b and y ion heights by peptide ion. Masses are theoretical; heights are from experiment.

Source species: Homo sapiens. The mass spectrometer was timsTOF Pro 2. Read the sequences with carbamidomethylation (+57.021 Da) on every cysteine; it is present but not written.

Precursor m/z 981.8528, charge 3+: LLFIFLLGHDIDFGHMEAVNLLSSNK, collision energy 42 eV
261.156 100 y2+
374.244 18 b3+
435.220 67 y4+
487.328 39 b4+
634.396 38 b5+
661.388 65 y6+
747.480 51 b6+
773.888 62 y14++
860.564 57 b7+
869.969 69 b15++
874.499 57 y8+
917.586 43 b8+
1042.497 73 y19++
1074.579 52 y10+
1099.039 50 y20++
1155.581 71 y21++
1198.627 32 b21++
1229.115 32 y22++
1255.169 61 b22++
1399.223 48 b25++

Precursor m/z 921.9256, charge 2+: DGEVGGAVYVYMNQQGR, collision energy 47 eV
302.098 43 b3+
360.199 34 y3+
401.167 71 b4+
458.188 67 b5+
488.258 19 y4+
515.210 52 b6+
586.247 75 b7+
602.300 38 y5+
685.315 44 b8+
733.341 72 y6+
848.378 43 b9+
896.404 97 y7+
947.447 36 b10+
995.473 100 y8+
1110.510 45 b11+
1158.536 37 y9+
1257.604 17 y10+
1385.663 74 y12+
1442.685 31 y13+

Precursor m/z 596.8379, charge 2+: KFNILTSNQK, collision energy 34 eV
275.171 100 y2+
476.246 40 y4+
503.298 86 b4+
577.294 50 y5+
616.382 53 b5+
690.378 43 y6+
717.429 43 b6+
803.462 34 y7+
804.461 41 b7+
917.505 64 y8+
918.504 66 b8+
1046.563 50 b9+
1064.573 44 y9+

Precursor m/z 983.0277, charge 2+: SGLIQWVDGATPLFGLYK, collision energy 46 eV
310.176 72 y2+
371.229 38 b4+
480.282 81 y4+
499.287 30 b5+
685.367 54 b6+
740.434 16 y6+
784.435 20 b7+
837.487 69 y7+
938.535 100 y8+
1009.572 67 y9+
1066.593 69 y10+
1181.620 44 y11+
1280.688 8 y12+

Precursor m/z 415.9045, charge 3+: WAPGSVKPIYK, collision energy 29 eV
310.176 96 y2+
423.260 49 y3+
520.313 100 y4+
648.408 49 y5+
834.508 79 y7+
891.530 72 y8+

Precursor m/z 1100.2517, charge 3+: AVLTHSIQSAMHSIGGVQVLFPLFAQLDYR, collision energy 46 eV
453.209 63 y3+
522.303 69 b5+
561.801 47 y9++
609.336 32 b6+
635.335 52 y10++
682.343 69 b13++
694.352 43 y5+
722.420 37 b7+
738.885 66 b14++
765.389 60 y6+
845.441 60 b17++
850.478 11 b8+
909.470 61 b18++
912.457 42 y7+
959.004 100 b19++
1008.547 34 b10+
1015.546 43 b20++
1025.542 36 y8+
1089.080 51 b21++
1122.594 46 y9+
1139.588 37 b11+
1267.683 48 b24++
1269.663 46 y10+
1363.679 38 b13+
1382.747 25 y11+
1457.755 40 y26++
1609.874 6 y13+